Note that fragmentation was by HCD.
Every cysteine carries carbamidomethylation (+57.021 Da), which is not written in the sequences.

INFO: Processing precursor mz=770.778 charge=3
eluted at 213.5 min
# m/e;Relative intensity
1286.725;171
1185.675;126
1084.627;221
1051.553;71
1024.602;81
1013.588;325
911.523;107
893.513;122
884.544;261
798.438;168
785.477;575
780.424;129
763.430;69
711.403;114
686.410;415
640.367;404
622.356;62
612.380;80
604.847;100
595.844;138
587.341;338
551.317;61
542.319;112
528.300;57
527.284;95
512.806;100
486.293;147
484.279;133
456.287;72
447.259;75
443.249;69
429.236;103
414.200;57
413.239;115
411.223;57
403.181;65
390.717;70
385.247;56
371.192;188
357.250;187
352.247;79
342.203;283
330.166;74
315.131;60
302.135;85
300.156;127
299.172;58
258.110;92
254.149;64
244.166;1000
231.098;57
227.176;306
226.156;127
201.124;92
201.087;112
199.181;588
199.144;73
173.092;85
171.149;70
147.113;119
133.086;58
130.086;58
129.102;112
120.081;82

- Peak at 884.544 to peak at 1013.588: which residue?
  Observed 129.044, residue mass 129.043, matched to glutamate (E).

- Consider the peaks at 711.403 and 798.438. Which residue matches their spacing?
  The two peaks differ by 87.035; this matches serine (S), residue mass 87.032.

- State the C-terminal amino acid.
  Lysine [K].

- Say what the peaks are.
  y1 +K: 147.113
y2 +P: 244.166
y3 +I: 357.250
y4 +E: 486.293
y5 +T: 587.341
y6 +V: 686.410
y7 +V: 785.477
y8 +V: 884.544
y9 +E: 1013.588
y10 +A: 1084.627
y11 +T: 1185.675
y12 +T: 1286.725
b2 +LL: 227.176
b3 +D: 342.203
b4 +A: 413.239
b5 +A: 484.279
b7 +GV: 640.367
b8 +A: 711.403
b9 +S: 798.438
b10 +L: 911.523
b11 +L: 1024.602
y1-H2O: 129.102
y1-NH3: 130.086
y2-H2O: 226.156
b7-H2O: 622.356
b9-H2O: 780.424
b10-H2O: 893.513
a2: 199.181
a4: 385.247
internal-VV-CO: 171.149
internal-TA: 173.092
internal-VV: 199.144
internal-AE: 201.087
internal-SL: 201.124
internal-TE: 231.098
internal-DAA: 258.110
internal-AAGV: 299.172
internal-LDA: 300.156
internal-TAE: 302.135
internal-DAAG: 315.131
internal-VTE: 330.166
internal-LDAA: 371.192
internal-TTAE: 403.181
internal-VVTE: 429.236
internal-VTEI: 443.249

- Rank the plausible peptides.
  #1 LLDAAGVASLLTTAEVVVTEIPK: 0.99